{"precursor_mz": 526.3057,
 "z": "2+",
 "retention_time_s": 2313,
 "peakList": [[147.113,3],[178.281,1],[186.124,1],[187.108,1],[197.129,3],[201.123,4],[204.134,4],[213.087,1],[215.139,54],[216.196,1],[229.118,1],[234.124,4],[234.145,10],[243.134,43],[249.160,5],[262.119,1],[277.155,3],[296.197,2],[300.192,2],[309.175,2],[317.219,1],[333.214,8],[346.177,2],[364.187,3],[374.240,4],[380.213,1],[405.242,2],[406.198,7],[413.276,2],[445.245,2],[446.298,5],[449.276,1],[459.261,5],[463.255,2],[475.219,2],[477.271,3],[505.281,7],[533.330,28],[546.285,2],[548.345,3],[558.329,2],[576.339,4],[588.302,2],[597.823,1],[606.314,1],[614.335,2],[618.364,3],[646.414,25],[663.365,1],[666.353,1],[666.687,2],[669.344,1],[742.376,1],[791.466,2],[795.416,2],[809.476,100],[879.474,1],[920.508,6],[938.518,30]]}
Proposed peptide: LEYLSLVSK
Assignment confidence: high, 99%
Other candidates: nothing close
PTMs: none
Error: +0.7 ppm
Intensity explained: 83%
Cleavages seen: 8 of 8
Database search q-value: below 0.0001
Observed mass: 1050.597 Da
Stretches of unproven order: none
Fragment ions: y1 = 147.113 | internal VS = 187.108 | internal LS = 201.123 | a2 = 215.139 | y2 = 234.145 | b2 = 243.134 | internal YL-CO = 249.160 | internal YL = 277.155 | internal SLV = 300.192 | y3 = 333.214 | internal YLS-H2O = 346.177 | internal YLS = 364.187 | y7(2+) = 405.242 | b3 = 406.198 | internal LSLV = 413.276 | y4 = 446.298 | internal YLSL = 477.271 | y5 = 533.330 | b5-H2O = 588.302 | b5 = 606.314 | y6 = 646.414 | y7-H2O = 791.466 | y7 = 809.476 | y8-H2O = 920.508 | y8 = 938.518
Likely co-fragmented peptide: NFIHRDVKPDNFLMGLGK (4+), giving y2 = 204.134 | b2 = 262.119 | y3 = 317.219 | y4 = 374.240 | y5 = 505.281 | y6 = 618.364 | y8 = 879.474

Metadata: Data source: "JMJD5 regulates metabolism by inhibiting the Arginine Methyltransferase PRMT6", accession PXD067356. Organisms in this study: Homo sapiens and Mus musculus. The sample: genotype: JMJD5 catalytically dead mutant. Proteolysis was carried out with trypsin. Instrument used: Orbitrap Fusion Lumos. Fragmentation used: HCD.